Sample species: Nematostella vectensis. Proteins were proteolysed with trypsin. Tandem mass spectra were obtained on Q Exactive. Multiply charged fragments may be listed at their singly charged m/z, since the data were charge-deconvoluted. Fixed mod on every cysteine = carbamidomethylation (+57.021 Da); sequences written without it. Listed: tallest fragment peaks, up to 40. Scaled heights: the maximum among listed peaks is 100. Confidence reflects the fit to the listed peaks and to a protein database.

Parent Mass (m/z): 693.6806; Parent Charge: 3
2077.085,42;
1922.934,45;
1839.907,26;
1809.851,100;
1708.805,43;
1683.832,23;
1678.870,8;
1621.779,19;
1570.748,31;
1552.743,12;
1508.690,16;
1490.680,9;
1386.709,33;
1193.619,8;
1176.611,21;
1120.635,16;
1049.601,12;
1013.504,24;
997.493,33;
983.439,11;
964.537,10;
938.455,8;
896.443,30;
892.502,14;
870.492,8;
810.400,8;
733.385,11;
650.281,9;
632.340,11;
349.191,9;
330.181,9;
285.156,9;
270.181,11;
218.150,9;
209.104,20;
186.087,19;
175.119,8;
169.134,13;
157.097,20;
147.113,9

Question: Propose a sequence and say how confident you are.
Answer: [Carbamyl]-IITSIEQKEESKGEDMAK (fairly confident)

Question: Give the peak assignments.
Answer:
147.113: y(1)
157.097: b(1)
218.150: y(2)
270.181: b(2)
349.191: y(3)
650.281: y(6)
1490.680: y(13)-18
1508.690: y(13)
1621.779: y(14)
1708.805: y(15)
1809.851: y(16)
1922.934: y(17)

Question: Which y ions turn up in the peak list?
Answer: y1, y2, y3, y6, y13, y14, y15, y16 and y17.

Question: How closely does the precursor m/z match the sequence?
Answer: The m/z calculates to 693.6807, so the error is -0.1 ppm.

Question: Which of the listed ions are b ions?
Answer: b1 and b2.

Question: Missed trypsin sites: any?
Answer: 2 missed: after K8 and K12.